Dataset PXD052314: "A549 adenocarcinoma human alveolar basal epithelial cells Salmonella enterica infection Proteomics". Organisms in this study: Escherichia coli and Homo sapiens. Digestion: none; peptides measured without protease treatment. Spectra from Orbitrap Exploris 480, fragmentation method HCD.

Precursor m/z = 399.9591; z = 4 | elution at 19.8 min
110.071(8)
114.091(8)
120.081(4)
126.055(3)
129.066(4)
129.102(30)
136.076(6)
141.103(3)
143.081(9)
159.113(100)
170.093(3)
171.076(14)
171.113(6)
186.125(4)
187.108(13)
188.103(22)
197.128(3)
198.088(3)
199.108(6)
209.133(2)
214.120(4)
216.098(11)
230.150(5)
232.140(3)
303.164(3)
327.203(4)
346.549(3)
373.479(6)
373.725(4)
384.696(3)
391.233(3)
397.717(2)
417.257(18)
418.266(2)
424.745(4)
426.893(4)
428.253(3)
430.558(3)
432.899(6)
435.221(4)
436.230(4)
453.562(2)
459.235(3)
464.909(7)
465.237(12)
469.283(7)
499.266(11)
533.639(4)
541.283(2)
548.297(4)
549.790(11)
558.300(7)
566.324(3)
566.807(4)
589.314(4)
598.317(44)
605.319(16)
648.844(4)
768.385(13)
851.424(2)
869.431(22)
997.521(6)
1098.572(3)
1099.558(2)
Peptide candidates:
1. SVNTPTKTYGMGKGR - very strong
Elemental formula: C67H113N21O22S | Calculated monoisotopic mass: 1595.8090 Da | Backbone bonds with an ion: 11 of 14 | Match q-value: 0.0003 | Stretches of unproven order: S1-V2, G12-K13, G14-R15
Annotated peaks:
m/z 159.113: a2
m/z 598.317: y11^2+
m/z 869.431: y8
m/z 188.103: internal NT-CO
m/z 417.257: y4
m/z 605.319: y6
m/z 187.108: b2
m/z 768.385: y7
m/z 549.790: y10^2+
m/z 499.266: y9^2+
m/z 216.098: internal NT
m/z 199.108: internal TP
m/z 432.899: y12^3+
m/z 997.521: y9
m/z 136.076: imm. Y
m/z 171.113: internal TP-CO
m/z 230.150: internal TK
m/z 548.297: y5
m/z 589.314: y11-H2O^2+
m/z 435.221: y8^2+
m/z 648.844: y12^2+
m/z 214.120: internal VN
m/z 327.203: internal PTK
m/z 186.125: internal GK
m/z 232.140: y2
m/z 428.253: internal TPTK
m/z 303.164: y6^2+
m/z 384.696: y7^2+
m/z 1098.572: y10
m/z 198.088: internal NT-H2O
m/z 209.133: y4^2+
m/z 851.424: y8-H2O
m/z 541.283: y10-NH3^2+